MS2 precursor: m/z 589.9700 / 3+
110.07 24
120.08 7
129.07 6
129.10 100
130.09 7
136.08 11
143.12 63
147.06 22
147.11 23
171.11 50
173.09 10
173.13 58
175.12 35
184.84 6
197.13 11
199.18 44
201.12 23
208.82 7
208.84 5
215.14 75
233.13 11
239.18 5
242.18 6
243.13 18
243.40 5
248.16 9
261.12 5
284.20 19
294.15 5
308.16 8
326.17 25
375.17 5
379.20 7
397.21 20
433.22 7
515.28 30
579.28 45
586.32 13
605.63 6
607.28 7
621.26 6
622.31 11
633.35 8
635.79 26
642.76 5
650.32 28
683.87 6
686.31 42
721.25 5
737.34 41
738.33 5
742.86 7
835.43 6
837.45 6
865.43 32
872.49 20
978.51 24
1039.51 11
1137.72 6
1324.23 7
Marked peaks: 147.11 [y1] | 633.35 [y6] | 837.45 [y8] | 1039.51 [y10] | 607.28 [y11++] | 635.79 [y12++] | 686.31 [y13++] | 742.86 [y14++] | 171.11 [b2] | 284.20 [b3] | 129.10 [y1-H2O] | 130.09 [y1-NH3] | 201.12 [y2-NH3] | 143.12 [a2] | 120.08 [immonium F]
Peptide call: AVLITGC(+71.04)DSGFGKETAK
Match confidence: 90%
Modified residues: propionamide on C7 | Molecular formula: C76H126N20O26S | Calculated mass: 1766.8873 Da | Error: +0.5 ppm | Intensity explained: 35% | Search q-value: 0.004 | Species: Homo sapiens | Measured neutral mass: 1766.888 Da | Order taken from the database: A1-V2, D8-S9, G10-F11, G12-A16

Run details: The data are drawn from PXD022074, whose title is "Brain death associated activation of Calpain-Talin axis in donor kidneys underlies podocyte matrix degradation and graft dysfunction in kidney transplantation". The analysed material came from Homo sapiens. Recorded for this sample: run type: fraction series; material: kidney cortex biopsy, pooled; fraction: gel slice 15. Peptides were generated by digestion with trypsin. The instrument in this experiment was Q Exactive HF.